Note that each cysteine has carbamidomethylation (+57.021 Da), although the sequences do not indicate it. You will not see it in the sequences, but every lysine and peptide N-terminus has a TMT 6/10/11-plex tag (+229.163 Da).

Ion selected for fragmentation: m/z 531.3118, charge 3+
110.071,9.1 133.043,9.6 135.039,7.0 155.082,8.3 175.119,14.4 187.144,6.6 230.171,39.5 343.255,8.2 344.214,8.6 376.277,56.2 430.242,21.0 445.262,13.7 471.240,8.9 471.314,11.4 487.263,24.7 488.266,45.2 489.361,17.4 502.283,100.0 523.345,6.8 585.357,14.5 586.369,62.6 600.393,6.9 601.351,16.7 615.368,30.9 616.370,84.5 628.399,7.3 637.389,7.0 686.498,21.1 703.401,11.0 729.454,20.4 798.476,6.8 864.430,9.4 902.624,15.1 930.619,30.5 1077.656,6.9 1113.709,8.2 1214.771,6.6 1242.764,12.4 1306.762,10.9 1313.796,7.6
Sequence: LQNATPTNFK
Estimated confidence: 90%
Monoisotopic mass: 1590.9135 Da
Intensity explained: 18%
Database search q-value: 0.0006
Source protein: Testis-expressed protein 10 (TEX10, Q9NXF1)
Species: Homo sapiens
Order not shown by the fragments: A4-T7
Assigned peaks: y1 +K 376.277; y2 +F 523.345; y3 +N 637.389; b1 +L 343.255; b2 +Q 471.314; b3 +N 585.357; whole tag 230.171

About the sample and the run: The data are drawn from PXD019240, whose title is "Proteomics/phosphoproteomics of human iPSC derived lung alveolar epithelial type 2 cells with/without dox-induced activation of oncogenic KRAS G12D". organism=Homo sapiens. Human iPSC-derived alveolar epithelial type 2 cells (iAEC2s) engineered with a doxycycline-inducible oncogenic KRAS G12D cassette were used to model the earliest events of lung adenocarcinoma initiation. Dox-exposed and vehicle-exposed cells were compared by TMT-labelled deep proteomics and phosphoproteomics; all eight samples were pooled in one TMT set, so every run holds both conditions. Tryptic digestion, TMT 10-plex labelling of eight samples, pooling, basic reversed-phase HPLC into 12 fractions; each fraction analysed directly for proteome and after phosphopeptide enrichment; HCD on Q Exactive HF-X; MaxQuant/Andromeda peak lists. Conditions of this sample: strain: iPSC line with NKX2-1 GFP and SFTPC tdTomato reporters; material: iPSC-derived alveolar epithelial type 2 cells; genotype: doxycycline-inducible KRAS G12D in AAVS1; extract: whole proteome; tmt mix: doxycycline vs vehicle. Cleavage enzyme: trypsin. The experiment used Q Exactive HF-X as its mass spectrometer. Fragment m/z values are singly charged equivalents where a charge could be assigned, and as recorded otherwise.